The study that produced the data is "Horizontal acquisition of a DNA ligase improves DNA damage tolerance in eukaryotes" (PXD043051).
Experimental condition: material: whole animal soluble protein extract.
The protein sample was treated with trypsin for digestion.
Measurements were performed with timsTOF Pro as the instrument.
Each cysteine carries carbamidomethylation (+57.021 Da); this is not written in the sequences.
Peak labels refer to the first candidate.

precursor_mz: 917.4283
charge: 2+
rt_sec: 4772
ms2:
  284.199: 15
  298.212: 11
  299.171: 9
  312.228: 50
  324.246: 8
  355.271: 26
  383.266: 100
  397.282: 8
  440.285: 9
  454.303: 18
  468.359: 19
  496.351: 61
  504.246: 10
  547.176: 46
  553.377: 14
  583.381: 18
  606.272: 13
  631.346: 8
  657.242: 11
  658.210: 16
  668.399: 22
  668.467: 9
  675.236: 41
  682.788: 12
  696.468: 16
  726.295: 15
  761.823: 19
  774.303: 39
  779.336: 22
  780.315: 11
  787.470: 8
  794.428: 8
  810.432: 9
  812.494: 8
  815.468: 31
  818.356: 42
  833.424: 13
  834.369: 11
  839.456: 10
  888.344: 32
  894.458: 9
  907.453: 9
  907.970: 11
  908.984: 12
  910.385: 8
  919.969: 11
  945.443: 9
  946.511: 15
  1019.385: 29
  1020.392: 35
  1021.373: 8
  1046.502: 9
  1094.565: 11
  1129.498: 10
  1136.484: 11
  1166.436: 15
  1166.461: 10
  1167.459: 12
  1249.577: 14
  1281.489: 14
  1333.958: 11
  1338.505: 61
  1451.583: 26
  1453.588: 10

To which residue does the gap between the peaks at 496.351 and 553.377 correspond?
A gap of 57.026 fits glycine (G), residue mass 57.021.

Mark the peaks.
* 547.176 = y4
* 675.236 = y5
* 774.303 = y6
* 888.344 = y7
* 1019.385 = y8
* 1166.461 = y9
* 1281.489 = y10
* 1338.505 = y11
* 1451.583 = y12
* 726.295 = y12++
* 761.823 = y13++
* 818.356 = y14++
* 312.228 = b3
* 383.266 = b4
* 496.351 = b5
* 553.377 = b6
* 668.399 = b7
* 815.468 = b8
* 946.511 = b9
* 658.210 = y5-NH3
* 355.271 = a4
* 787.470 = a8
* 284.199 = internal-VLA
* 298.212 = internal-LAI
* 397.282 = internal-VLAI
* 1020.392 = y8 13C
* 1167.459 = y9 13C

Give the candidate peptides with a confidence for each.
VVLAIGDFMNVQCHAC [99%]

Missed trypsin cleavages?
It has none.

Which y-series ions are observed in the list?
y4, y5, y6, y7, y8, y9, y10, y11, y12, y13 and y14.

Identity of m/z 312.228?
m/z: 312.228 | Ion: b3 | Description: the first 3 residues (VVL), charge 1+

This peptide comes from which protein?
RNA helicase (EDS130_LOCUS9072, A0A813YPC9, Adineta ricciae), residues 123 to 138 (shared; other genes: 1).